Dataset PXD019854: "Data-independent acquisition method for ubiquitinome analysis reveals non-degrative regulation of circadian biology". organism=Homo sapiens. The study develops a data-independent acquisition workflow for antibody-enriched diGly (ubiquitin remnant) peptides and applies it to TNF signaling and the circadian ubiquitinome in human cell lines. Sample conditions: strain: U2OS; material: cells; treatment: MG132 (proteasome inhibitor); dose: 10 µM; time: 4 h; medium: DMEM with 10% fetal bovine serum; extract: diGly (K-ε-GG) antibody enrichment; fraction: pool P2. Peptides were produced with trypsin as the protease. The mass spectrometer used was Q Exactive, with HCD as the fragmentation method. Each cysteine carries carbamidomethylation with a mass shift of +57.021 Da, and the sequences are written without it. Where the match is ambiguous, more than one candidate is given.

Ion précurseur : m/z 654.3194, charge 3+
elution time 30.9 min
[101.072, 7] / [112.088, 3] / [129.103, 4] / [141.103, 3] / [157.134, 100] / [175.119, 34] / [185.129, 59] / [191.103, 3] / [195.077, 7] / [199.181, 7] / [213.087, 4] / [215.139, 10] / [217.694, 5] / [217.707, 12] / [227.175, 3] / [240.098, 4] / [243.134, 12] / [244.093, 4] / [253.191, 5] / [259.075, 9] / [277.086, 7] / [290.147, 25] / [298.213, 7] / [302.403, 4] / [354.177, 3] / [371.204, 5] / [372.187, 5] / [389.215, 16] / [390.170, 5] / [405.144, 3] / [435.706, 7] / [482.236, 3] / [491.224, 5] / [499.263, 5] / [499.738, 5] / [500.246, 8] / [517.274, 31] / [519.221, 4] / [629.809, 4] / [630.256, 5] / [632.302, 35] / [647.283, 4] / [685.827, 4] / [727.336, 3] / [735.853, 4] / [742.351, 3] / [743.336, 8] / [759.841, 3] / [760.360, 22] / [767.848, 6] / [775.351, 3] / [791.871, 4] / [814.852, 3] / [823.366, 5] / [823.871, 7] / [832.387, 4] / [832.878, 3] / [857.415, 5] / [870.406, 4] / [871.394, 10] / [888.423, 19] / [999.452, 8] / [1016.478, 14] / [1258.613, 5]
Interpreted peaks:
  175.119 y1 +R
  290.147 y2 +D
  389.215 y3 +V
  517.274 y4 +Q
  632.302 y5 +D
  760.360 y6 +Q
  888.423 y7 +Q
  1016.478 y8 +Q
  1258.613 y9 +K(gg)
  629.809 y9++
  767.848 y11++ +M(ox)E
  185.129 b2 +AL
  298.213 b3 +I
  371.204 y3-H2O
  372.187 y3-NH3
  499.263 y4-H2O
  500.246 y4-NH3
  742.351 y6-H2O
  743.336 y6-NH3
  870.406 y7-H2O
  871.394 y7-NH3
  435.706 y7-H2O++
  999.452 y8-NH3
  499.738 y8-H2O++
  685.827 y10-NH3++
  735.853 y11-CH4SO++
  823.366 y12-H2O++
  157.134 a2
  199.181 int LI-CO
  215.139 int IE-CO
  227.175 int LI
  243.134 int IE
  244.093 int QD
  259.075 int EM(ox)-H2O
  277.086 int EM(ox)
  390.170 int IEM(ox)
  519.221 int M(ox)EK(gg)
  647.283 int M(ox)EK(gg)Q
  101.072 immonium Q
  112.088 immonium R-NH3
  823.871 y12-H2O++ iso1
Sequences that fit:
  ALIEM(ox)EK(gg)QQQDQVDR - very strong
Modified residues: oxidation on M5 and a diglycine remnant of ubiquitin on K7
Formula: C79H133N25O31S
Theoretical neutral mass: 1959.9320 Da
Error: +2.2 ppm
Matched intensity: 85%
Bonds covered: 12 of 14
Protein: Non-POU domain-containing octamer-binding protein (NONO, Q15233)
Location: 273-287
Precursor neutral mass: 1959.936 Da